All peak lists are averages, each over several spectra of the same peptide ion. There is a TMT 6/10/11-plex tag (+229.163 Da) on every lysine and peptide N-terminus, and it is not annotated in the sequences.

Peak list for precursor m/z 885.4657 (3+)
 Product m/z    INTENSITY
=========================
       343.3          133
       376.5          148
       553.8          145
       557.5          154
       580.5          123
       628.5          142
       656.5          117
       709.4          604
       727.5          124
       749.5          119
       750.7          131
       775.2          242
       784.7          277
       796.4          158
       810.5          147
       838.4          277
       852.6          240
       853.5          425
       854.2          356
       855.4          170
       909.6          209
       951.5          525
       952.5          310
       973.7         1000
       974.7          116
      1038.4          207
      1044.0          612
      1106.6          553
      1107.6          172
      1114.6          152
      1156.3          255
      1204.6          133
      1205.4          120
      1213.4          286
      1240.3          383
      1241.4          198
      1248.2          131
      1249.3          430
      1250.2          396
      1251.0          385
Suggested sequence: NSYDEILTGLGRPGGGEEFGK
Conf.: 99%
Monoisotopic mass: 2653.3753 Da | Intensity explained: 47% | Order not shown by the fragments: S2-I6, T8-R12, P13-G14, G15-E17, F19-K21
Fragment matches:
580.5	y(3)
709.4	y(4)
952.5	y(7)
1106.6	y(9)
553.8	y(9)++
796.4	y(14)++
852.6	y(15)++
1156.3	y(20)++
951.5	b(6)
775.2	b(12)++
1038.4	b(18)++
1204.6	b(9)-H2O
838.4	b(5) or y(5)
973.7	y(17)++ or b(17)++
1107.6	y(9) 13C
1205.4	b(9)-H2O 13C

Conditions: Species sampled: Zea mays. The peptide ions were fragmented by CID. Fragment masses are of low resolution, good to about 0.5 m/z.